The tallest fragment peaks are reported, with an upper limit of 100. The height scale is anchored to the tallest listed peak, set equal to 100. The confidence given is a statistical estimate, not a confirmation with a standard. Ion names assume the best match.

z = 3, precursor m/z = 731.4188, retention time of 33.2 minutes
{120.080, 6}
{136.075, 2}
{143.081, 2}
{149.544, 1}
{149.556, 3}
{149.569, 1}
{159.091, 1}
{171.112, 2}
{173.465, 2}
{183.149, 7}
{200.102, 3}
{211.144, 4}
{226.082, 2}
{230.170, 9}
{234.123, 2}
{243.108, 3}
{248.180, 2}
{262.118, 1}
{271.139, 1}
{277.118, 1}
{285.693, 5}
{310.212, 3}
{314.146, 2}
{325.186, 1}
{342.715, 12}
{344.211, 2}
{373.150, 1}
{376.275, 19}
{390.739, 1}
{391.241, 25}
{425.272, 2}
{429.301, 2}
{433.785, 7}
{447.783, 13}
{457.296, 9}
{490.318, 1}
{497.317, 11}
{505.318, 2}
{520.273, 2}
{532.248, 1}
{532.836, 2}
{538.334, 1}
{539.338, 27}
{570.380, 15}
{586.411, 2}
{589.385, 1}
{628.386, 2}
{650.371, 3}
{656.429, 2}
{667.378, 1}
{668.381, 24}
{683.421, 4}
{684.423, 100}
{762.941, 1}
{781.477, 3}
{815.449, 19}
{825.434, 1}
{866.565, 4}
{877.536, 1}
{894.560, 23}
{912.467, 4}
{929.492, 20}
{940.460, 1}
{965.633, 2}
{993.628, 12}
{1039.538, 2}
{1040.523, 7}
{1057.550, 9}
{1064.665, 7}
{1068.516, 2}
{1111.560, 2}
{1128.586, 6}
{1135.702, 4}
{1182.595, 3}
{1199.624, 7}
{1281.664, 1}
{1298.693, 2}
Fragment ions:
376.275: y1 +K[TMT6plex]
539.338: y2 +Y
668.381: y3 +E
815.449: y4 +F
929.492: y5 +N
1057.550: y6 +Q
1128.586: y7 +A
1199.624: y8 +A
1298.693: y9 +V
344.211: b1 +[TMT6plex]-N
457.296: b2 +L
570.380: b3 +L
684.423: b4 +N
781.477: b5 +P
894.560: b6 +L
993.628: b7 +V
1064.665: b8 +A
1135.702: b9 +A
650.371: y3-H2O
912.467: y5-NH3
1039.538: y6-H2O
1040.523: y6-NH3
520.273: y6-H2O++
1111.560: y7-NH3
1182.595: y8-NH3
1281.664: y9-NH3
877.536: b6-NH3
429.301: a2
656.429: a4
866.565: a6
965.633: a7
143.081: internal-AA
171.112: internal-VA
183.149: internal-PL-CO
200.102: internal-AQ
211.144: internal-PL
234.123: internal-NF-CO
243.108: internal-QN
262.118: internal-NF
271.139: internal-AAQ
277.118: internal-FE
310.212: internal-PLV
314.146: internal-AQN
325.186: internal-LNP
120.080: imm F
136.075: imm Y
230.170: cleaved tag
Hits:
  [TMT6plex]-NLLNPLVAAQNFEYK[TMT6plex] - very strong
Mass error: -2.8 ppm
Backbone bonds with an ion: 14 of 14
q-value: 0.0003
Species: Chaetomium thermophilum
Neutral mass: 2191.235 Da

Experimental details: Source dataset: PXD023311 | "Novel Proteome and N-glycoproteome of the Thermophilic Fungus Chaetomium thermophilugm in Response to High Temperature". Species: Thermochaetoides thermophila. Experimental condition: strain: CGMCC 3.17990; material: mycelium; medium: CCM medium; time: 3 days growth; temperature: 30, 50 and 55 °C mixed in one TMT set; fraction: 4. Cleaved with trypsin. MS/MS on Q Exactive Plus, fragmentation by HCD.